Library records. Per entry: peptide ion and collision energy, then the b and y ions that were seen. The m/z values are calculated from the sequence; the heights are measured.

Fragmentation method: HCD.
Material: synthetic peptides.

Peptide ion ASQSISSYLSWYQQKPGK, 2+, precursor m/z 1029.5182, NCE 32
147.113	8	y1+
159.076	3	b2+
204.134	9	y2+
287.135	10	b3+
301.187	100	y3+
374.167	36	b4+
429.282	32	y4+
487.251	9	b5+
557.341	13	y5+
574.283	6	b6+
661.315	4	b7+
685.399	15	y6+
742.880	2	y12++
786.396	9	y13++
824.378	5	b8+
842.938	5	y14++
848.462	33	y7+
886.454	8	y15++
937.463	5	b9+
950.484	3	y16++
994.000	3	y17++
1024.495	3	b10+
1034.542	23	y8+
1121.574	53	y9+
1234.658	37	y10+
1373.637	2	b12+
1397.721	20	y11+
1484.753	27	y12+
1501.696	1	b13+
1571.785	62	y13+
1629.754	2	b14+
1684.869	9	y14+
1771.901	8	y15+

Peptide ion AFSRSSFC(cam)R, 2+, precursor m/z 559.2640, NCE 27
175.119	99	y1+
219.113	62	b2+
306.145	13	b3+
335.150	12	y2+
406.695	13	y6++
450.211	26	y7++
462.246	40	b4+
482.218	20	y3+
549.278	15	b5+
569.250	30	y4+
636.310	19	b6+
656.282	100	y5+
783.378	70	b7+
943.409	97	b8+

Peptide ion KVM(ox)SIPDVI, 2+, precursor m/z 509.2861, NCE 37
132.102	100	y1+
231.170	17	y2+
375.206	10	b3+
462.238	12	b4+
575.322	69	b5+
787.402	63	b7+

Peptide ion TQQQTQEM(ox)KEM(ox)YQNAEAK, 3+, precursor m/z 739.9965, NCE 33
147.113	21	y1+
218.150	56	y2+
230.114	100	b2+
347.193	12	y3+
358.172	24	b3+
418.230	15	y4+
486.231	4	b4+
532.273	21	y5+
587.278	6	b5+
614.287	6	y10++
660.331	13	y6+
698.298	4	b11++
752.326	5	y12++
823.394	19	y7+
866.879	17	y14++
970.430	8	y8+
1099.472	10	y9+
1227.567	6	y10+
1503.645	5	y12+

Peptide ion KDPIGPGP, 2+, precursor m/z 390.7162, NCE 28
116.071	100	y1+
173.092	45	y2+
244.129	30	b2+
256.147	1	b5++
270.145	40	y3+
304.674	2	b6++
327.166	43	y4+
333.184	1	b7++
341.182	7	b3+
440.250	3	y5+
454.266	24	b4+
511.287	63	b5+
537.303	15	y6+
608.340	6	b6+
652.330	2	y7+
665.362	37	b7+